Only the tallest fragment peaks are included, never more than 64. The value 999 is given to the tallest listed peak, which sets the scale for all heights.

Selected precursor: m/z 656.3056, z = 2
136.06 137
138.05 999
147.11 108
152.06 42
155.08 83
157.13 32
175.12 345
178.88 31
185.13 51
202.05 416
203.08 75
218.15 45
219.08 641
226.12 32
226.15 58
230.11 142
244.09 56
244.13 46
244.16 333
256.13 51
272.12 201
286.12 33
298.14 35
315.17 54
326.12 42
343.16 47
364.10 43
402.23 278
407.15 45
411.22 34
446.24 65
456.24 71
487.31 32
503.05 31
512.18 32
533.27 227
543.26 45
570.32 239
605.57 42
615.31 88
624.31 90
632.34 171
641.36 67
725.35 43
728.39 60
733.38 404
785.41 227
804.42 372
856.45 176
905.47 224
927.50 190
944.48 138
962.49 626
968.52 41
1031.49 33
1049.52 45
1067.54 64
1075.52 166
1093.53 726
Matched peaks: 175.12 is y1 +R; 446.24 is y4 +GVD; 533.27 is y5 +S; 632.34 is y6 +V; 733.38 is y7 +T; 804.42 is y8 +A; 905.47 is y9 +T; 962.49 is y10 +G; 1093.53 is y11 +M; 219.08 is b2 +AM(+15.99); 615.31 is y6-NH3; 944.48 is y10-H2O; 1075.52 is y11-H2O; 155.08 is b2-CH4SO; 286.12 is b3-CH4SO; 624.31 is p-CH4SO^2; 230.11 is GTA internal; 272.12 is GVD internal
Candidates:
1) AM(+15.99)MGTATVSGVDR | 99%
Elemental formula: C51H90N16O20S2
Mass error: +0.6 ppm
Matched intensity: 51%
Bond coverage: 9 of 12
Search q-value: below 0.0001
Source protein: Cell division protein FtsZ (ftsZ, Q1LIN1)
Taxon: Cupriavidus metallidurans
Neutral mass: 1310.597 Da
Order not shown by the fragments: A1-M2, G10-D12

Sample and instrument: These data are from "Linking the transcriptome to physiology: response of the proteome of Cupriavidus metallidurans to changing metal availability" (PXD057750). Origin (species): Cupriavidus metallidurans CH34. Digest: trypsin. MS/MS on Orbitrap Exploris 480, fragmentation by HCD.